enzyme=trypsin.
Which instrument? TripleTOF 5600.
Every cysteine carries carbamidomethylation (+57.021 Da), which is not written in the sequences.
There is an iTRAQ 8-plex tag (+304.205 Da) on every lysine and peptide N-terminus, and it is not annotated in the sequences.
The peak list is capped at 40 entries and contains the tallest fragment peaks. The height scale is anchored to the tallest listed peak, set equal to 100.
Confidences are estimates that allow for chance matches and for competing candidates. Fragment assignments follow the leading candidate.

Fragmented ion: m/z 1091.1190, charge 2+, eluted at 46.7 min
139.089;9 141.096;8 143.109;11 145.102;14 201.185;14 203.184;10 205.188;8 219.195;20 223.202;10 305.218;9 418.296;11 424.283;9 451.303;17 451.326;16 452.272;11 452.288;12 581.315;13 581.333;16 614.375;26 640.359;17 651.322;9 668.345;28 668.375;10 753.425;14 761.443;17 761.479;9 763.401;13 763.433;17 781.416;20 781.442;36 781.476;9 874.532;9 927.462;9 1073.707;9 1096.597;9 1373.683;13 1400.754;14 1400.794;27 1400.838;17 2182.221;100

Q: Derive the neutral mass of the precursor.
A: It is 2180.223 Da, since (m/z − 1.00728) × 2 gives that value.

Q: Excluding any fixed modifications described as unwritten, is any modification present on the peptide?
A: No modification to report.

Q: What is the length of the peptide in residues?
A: 14 residues in total.

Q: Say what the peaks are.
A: y1 451.326, y2 614.375, y3 761.443, y4 874.532, y10 1400.794, b1 452.288, b2 581.333, b3 668.345, b4 781.442, b4-18 763.433, a1 424.283, a3 640.359

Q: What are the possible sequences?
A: FESLPAGSTLIFYK
Certainty: very strong